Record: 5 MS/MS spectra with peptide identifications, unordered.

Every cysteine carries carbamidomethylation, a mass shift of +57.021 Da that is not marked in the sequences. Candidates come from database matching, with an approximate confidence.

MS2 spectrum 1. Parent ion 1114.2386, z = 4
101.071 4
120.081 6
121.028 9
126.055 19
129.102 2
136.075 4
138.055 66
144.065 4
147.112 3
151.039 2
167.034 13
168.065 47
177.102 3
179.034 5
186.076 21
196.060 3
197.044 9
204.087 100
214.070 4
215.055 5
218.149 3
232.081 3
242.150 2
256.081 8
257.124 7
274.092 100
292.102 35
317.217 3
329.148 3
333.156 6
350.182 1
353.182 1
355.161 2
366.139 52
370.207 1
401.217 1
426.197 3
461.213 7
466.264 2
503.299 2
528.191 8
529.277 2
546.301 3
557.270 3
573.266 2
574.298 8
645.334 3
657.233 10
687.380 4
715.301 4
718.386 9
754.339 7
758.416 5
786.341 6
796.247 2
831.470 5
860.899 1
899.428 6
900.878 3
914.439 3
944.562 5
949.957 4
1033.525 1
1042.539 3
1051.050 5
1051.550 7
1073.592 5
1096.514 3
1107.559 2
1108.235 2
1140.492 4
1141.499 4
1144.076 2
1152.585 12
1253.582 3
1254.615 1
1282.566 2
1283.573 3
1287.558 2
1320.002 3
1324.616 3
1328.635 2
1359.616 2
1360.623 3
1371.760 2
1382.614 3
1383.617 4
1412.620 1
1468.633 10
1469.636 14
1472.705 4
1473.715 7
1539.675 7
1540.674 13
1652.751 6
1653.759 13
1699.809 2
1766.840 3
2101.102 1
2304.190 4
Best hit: VLSNNSDANLELINTWVAK plus an N-glycan near 2353 Da; its composition is open
Match confidence: fairly confident
Peaks accounted for: 129.102 (y1-H2O) | 138.055 (ox HexNAc fragment) | 144.065 (ox HexNAc fragment) | 147.112 (y1) | 168.065 (ox HexNAc-2H2O) | 186.076 (ox HexNAc-H2O) | 204.087 (ox HexNAc) | 218.149 (y2) | 317.217 (y3) | 366.139 (ox HexHexNAc) | 503.299 (y4) | 528.191 (ox Hex2HexNAc) | 718.386 (y6) | 831.470 (y7) | 944.562 (y8) | 1051.050 (Y0²⁺) | 1051.550 (Y0²⁺ iso1) | 1073.592 (y9) | 1152.585 (Y1²⁺) | 1371.760 (y12) | 2101.102 (Y0)

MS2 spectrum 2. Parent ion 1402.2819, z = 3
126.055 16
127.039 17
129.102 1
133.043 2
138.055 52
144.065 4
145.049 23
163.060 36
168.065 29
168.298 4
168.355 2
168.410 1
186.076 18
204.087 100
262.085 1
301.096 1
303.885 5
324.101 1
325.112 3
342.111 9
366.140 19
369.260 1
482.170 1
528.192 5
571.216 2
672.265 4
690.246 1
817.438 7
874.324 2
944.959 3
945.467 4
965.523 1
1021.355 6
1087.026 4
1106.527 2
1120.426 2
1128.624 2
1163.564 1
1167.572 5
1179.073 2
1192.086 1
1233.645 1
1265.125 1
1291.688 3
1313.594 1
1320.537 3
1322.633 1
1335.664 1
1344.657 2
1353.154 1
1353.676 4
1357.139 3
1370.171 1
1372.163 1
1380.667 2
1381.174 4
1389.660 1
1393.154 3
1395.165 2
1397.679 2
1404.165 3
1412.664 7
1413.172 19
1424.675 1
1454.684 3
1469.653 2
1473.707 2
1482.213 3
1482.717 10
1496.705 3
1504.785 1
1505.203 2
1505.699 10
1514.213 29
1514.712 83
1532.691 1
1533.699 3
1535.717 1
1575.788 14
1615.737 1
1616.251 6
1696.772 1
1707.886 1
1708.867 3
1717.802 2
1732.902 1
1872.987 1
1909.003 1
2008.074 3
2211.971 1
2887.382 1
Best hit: TVDKSTGKPTLYN(HexNAc2Hex6)VSLVM(ox)SDTAGTCY selected as M+2
Match confidence: fairly confident
Share of listed intensity explained: 64%
Peaks accounted for: 133.043 (imm(C(cam))) | 138.055 (ox HexNAc fragment) | 144.065 (ox HexNAc fragment) | 168.065 (ox HexNAc-2H2O) | 186.076 (ox HexNAc-H2O) | 204.087 (ox HexNAc) | 262.085 (int(TC)) | 324.101 (y2-H2O) | 342.111 (y2) | 366.140 (ox HexHexNAc) | 482.170 (y4-H2O) | 528.192 (ox Hex2HexNAc) | 571.216 (y5) | 672.265 (y6) | 817.438 (b8) | 874.324 (y8) | 1021.355 (y9) | 1120.426 (y10) | 1128.624 (b11) | 1291.688 (b12) | 1320.537 (y12) | 1412.664 (Y0²⁺) | 1413.172 (Y0²⁺ iso1) | 1469.653 (y14-CH4SO) | 1504.785 (b14) | 1514.213 (Y1²⁺) | 1514.712 (Y1²⁺ iso1) | 1615.737 (Y2²⁺) | 1616.251 (Y2²⁺ iso1) | 1696.772 (Y3²⁺)

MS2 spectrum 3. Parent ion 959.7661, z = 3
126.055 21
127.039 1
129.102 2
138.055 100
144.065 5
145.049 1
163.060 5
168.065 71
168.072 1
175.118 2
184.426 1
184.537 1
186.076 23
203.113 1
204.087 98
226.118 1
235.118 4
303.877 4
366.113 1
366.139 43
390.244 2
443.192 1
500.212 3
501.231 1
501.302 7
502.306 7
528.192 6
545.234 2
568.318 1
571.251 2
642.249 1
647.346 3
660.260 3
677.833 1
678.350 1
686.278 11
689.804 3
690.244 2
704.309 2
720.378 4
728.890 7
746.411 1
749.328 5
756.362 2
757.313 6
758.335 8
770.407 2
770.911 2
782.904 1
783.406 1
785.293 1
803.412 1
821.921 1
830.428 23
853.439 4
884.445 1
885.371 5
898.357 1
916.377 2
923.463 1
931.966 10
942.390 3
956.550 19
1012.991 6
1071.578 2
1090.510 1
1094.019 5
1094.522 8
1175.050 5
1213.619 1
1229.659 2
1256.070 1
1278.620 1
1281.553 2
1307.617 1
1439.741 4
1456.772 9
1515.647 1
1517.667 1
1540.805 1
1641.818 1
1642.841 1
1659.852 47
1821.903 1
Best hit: LN(HexNAc3Hex5)GTDPIVAADSKR selected as M+1
Match confidence: fairly confident
Share of listed intensity explained: 75%
Peaks accounted for: 138.055 (ox HexNAc fragment) | 144.065 (ox HexNAc fragment) | 168.065 (ox HexNAc-2H2O) | 175.118 (y1) | 186.076 (ox HexNAc-H2O) | 204.087 (ox HexNAc) | 366.139 (ox HexHexNAc) | 390.244 (y3) | 501.231 (b5) | 528.192 (ox Hex2HexNAc) | 647.346 (y6) | 728.890 (Y0²⁺) | 746.411 (y7) | 830.428 (Y1²⁺) | 931.966 (Y2²⁺) | 956.550 (y9) | 1012.991 (Y3²⁺) | 1071.578 (y10) | 1094.019 (Y4²⁺) | 1094.522 (Y4²⁺ iso1) | 1175.050 (Y5²⁺) | 1229.659 (y12) | 1456.772 (Y0) | 1659.852 (Y1)

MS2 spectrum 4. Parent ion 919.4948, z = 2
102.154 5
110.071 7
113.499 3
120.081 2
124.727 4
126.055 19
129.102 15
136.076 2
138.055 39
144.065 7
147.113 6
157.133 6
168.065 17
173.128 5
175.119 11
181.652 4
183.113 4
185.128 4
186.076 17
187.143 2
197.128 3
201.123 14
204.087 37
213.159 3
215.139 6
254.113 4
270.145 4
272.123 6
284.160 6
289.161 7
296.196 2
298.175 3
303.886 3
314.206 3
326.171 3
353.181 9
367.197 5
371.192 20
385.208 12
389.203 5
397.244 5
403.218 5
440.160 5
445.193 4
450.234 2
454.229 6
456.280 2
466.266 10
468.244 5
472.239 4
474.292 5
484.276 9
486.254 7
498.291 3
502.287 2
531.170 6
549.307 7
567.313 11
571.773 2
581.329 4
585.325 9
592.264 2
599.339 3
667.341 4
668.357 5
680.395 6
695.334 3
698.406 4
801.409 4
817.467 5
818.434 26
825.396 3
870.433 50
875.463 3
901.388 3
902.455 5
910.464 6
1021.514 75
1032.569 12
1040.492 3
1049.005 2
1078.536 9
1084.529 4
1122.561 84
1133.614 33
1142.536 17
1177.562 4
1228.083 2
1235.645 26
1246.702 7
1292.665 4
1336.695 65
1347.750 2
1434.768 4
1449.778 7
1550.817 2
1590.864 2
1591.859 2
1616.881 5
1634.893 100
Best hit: VTSTITITPVTTSSAR with O-linked sugar of composition HexNAc1 (+203.079 Da) (unlocalised)
Match confidence: fairly confident
Peaks accounted for: 138.055 (ox HexNAc fragment) | 144.065 (ox HexNAc fragment) | 168.065 (ox HexNAc-2H2O) | 173.128 (a2) | 175.119 (y1) | 183.113 (b2-H2O) | 186.076 (ox HexNAc-H2O) | 201.123 (b2) | 204.087 (ox HexNAc) | 270.145 (b3-H2O) | 298.175 (int(TPV)) | 371.192 (b4-H2O) | 389.203 (b4) | 403.218 (int(TSTI)) | 474.292 (a5) | 484.276 (b5-H2O) | 486.254 (int(PVTTS)) | 502.287 (b5) | 567.313 (y11²⁺) | 585.325 (b6-H2O) | 698.406 (b7-H2O) | 801.409 (y8-NH3) | 817.467 (b8) | 818.434 (y8) | 902.455 (y9-NH3) | 1032.569 (y10) | 1133.614 (y11) | 1246.702 (y12) | 1347.750 (y13) | 1434.768 (y14) | 1634.893 (Y0)

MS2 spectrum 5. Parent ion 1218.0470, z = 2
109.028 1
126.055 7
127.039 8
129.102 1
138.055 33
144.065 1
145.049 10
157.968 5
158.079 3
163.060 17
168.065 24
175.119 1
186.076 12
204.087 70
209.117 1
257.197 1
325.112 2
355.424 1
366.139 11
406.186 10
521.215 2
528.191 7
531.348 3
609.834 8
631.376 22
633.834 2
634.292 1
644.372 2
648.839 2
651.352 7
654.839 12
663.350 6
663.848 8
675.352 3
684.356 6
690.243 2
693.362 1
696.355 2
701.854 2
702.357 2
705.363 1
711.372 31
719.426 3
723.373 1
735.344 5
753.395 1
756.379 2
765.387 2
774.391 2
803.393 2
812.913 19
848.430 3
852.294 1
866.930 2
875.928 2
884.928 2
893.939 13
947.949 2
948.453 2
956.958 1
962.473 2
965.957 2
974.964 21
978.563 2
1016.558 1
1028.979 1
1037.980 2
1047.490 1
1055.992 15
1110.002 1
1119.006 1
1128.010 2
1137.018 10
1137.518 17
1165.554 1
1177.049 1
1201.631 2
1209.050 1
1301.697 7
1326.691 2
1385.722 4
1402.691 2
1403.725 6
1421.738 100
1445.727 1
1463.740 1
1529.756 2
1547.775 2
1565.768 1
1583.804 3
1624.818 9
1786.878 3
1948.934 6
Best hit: KKN(HexNAc2Hex5)ITLDCAR
Match confidence: fairly confident
Share of listed intensity explained: 62%
Peaks accounted for: 138.055 (ox HexNAc fragment) | 144.065 (ox HexNAc fragment) | 168.065 (ox HexNAc-2H2O) | 175.119 (y1) | 186.076 (ox HexNAc-H2O) | 204.087 (ox HexNAc) | 257.197 (b2) | 366.139 (ox HexHexNAc) | 406.186 (y3) | 521.215 (y4) | 528.191 (ox Hex2HexNAc) | 609.834 (Y0²⁺) | 634.292 (y5) | 711.372 (Y1²⁺) | 735.344 (y6) | 812.913 (Y2²⁺) | 848.430 (y7) | 893.939 (Y3²⁺) | 962.473 (y8) | 974.964 (Y4²⁺) | 1055.992 (Y5²⁺) | 1421.738 (Y1) | 1624.818 (Y2) | 1786.878 (Y3) | 1948.934 (Y4)

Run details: The specimen is from Homo sapiens. Protein cleavage by trypsin. MS/MS on Q Exactive, fragmentation by HCD.